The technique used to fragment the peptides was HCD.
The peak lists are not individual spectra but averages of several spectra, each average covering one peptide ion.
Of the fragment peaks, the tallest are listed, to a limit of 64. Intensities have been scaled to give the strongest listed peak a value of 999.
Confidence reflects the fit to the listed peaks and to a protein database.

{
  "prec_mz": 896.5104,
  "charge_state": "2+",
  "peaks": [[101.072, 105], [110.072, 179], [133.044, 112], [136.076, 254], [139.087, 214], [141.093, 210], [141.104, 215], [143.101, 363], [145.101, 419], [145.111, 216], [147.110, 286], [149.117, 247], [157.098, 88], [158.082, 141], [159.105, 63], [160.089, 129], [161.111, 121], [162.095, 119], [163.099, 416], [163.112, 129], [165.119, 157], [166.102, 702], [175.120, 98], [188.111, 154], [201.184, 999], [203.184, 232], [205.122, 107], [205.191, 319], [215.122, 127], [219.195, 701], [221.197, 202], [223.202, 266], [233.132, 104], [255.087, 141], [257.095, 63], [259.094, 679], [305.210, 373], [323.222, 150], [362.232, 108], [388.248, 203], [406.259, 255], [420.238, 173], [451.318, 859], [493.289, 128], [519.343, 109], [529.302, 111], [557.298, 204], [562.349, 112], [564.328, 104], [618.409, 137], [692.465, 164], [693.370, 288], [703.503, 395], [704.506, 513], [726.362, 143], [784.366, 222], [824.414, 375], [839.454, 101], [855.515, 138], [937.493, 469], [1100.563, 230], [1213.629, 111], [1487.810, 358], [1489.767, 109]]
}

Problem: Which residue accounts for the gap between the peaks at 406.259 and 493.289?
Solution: The interval measures 87.030 and matches serine (S), residue mass 87.032.

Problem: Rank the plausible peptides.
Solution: {"[+304.2054]-TSAEMLYLQK[+304.2054]": "99%"}

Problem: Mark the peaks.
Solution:
* 101.072 = imm(Q)
* 136.076 = imm(Y)
* 305.210 = tag ion
* 406.259 = b1
* 451.318 = y1
* 493.289 = b2
* 562.349 = y2-NH3
* 564.328 = b3
* 692.465 = y3
* 693.370 = b4
* 824.414 = b5
* 855.515 = y4
* 937.493 = b6
* 1100.563 = b7
* 1213.629 = b8

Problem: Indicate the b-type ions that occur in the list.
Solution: b1, b2, b3, b4, b5, b6, b7 and b8.

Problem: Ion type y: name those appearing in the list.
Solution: y1, y3 and y4.

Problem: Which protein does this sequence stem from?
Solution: Mannosyl-3-phosphoglycerate phosphatase (yedP, P76329), residues 50 to 59.

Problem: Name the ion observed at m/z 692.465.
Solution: Identity of m/z 692.465: y3 - the last 3 residues (LQK), charge 1+.